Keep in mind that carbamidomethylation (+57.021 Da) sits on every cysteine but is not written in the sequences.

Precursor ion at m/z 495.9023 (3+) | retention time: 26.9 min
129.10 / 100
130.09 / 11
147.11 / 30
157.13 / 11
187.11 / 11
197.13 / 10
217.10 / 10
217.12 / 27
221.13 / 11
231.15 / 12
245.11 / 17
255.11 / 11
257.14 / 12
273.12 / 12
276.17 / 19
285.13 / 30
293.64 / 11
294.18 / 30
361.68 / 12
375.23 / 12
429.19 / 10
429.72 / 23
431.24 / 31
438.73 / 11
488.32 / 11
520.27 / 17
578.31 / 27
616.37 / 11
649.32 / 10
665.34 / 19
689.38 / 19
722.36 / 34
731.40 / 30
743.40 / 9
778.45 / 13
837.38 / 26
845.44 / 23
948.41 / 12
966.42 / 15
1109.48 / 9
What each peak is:
| m/z | ion |
|---|---|
| 147.11 | y1 |
| 294.18 | y2 |
| 431.24 | y3 |
| 578.31 | y4 |
| 665.34 | y5 |
| 722.36 | y6 |
| 361.68 | y6 2+ |
| 837.38 | y7 |
| 966.42 | y8 |
| 1109.48 | y9 |
| 276.17 | b2 |
| 520.27 | b4 |
| 649.32 | b5 |
| 129.10 | y1-H2O |
| 130.09 | y1-NH3 |
| 948.41 | y8-H2O |
| 429.19 | internal GSFH |
Best match: KFTE[+14.0157]EDGSFHFK, probability 85%
Modified residues: methylation on E4; Elemental formula: C69H96N16O21; Monoisotopic mass: 1484.6936 Da; Precursor error: -5.7 ppm; Share of listed intensity explained: 54%; Protein: DNA-binding protein (Fjoh_2199, A5FHT6); Location: 50-61; Protein's organism: Flavobacterium johnsoniae; Neutral mass: 1484.685 Da

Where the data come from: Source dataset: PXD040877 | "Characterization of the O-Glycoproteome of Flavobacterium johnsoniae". The biological source of the sample is Flavobacterium johnsoniae UW101. Conditions of this sample: strain: UW101; material: soluble fraction; extract: SDS-PAGE gel bands, trypsin digest. Protease for the digest: trypsin. Instrument used: Orbitrap Fusion Lumos.